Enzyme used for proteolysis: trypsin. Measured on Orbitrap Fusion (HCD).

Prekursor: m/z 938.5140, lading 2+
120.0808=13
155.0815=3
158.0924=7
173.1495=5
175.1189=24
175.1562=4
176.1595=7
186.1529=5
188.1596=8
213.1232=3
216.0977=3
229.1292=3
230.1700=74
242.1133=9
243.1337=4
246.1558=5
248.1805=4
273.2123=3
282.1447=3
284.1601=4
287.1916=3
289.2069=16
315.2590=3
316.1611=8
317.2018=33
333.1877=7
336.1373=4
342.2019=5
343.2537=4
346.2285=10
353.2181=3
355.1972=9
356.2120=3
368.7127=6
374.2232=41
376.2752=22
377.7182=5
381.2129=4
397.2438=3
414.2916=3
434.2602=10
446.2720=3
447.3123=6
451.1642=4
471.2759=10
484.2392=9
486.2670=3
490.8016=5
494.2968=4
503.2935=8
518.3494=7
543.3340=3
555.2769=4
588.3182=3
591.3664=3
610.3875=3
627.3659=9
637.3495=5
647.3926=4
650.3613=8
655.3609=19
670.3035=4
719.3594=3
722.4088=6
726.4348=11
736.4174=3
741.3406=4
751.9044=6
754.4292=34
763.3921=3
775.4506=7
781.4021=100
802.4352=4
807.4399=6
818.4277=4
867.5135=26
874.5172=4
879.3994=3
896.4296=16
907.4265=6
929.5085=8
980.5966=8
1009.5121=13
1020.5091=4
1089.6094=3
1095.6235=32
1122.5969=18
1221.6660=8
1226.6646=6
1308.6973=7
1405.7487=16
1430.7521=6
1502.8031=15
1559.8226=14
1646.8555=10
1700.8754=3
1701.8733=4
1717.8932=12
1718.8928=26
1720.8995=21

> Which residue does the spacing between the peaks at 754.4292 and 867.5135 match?
The spacing comes out at 113.0843. That corresponds to leucine or isoleucine (L/I), residue mass 113.0841.

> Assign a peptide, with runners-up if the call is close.
[+229.1629]-SGPPSVLIDMFGISAR (very strong)

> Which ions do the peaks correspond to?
{"imm F": 120.0808, "GP internal": 155.0815, "y1-NH3": 158.0924, "y1": 175.1189, "y2-NH3": 229.1292, "cleaved tag": 230.1700, "y2": 246.1558, "PPS internal": 282.1447, "PSV internal": 284.1601, "a1": 289.2069, "y3-NH3": 316.1611, "b1": 317.2018, "y3": 333.1877, "MFG internal": 336.1373, "LID internal": 342.2019, "a2": 346.2285, "b2-H2O": 356.2120, "b2": 374.2232, "PPSV internal": 381.2129, "PSVL internal": 397.2438, "y4": 446.2720, "DMFG internal": 451.1642, "b3": 471.2759, "y5-NH3": 486.2670, "PPSVL internal": 494.2968, "y5": 503.2935, "a5": 627.3659, "b5-H2O": 637.3495, "y6": 650.3613, "b5": 655.3609, "a6": 726.4348, "b6-H2O": 736.4174, "y14++": 751.9044, "b6": 754.4292, "y7-H2O": 763.3921, "y7": 781.4021, "b7": 867.5135, "y8-NH3": 879.3994, "y8": 896.4296, "prec-H2O++": 929.5085, "b8": 980.5966, "y9": 1009.5121, "b9": 1095.6235, "y10": 1122.5969, "y11": 1221.6660, "b10": 1226.6646, "y12": 1308.6973, "y13": 1405.7487, "b12": 1430.7521, "y14": 1502.8031, "y15": 1559.8226}

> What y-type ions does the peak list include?
y1, y2, y3, y4, y5, y6, y7, y8, y9, y10, y11, y12, y13, y14 and y15.

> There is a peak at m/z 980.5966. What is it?
The ion at m/z 980.5966 is b8, corresponding to the first 8 residues (SGPPSVLI), charge 1+.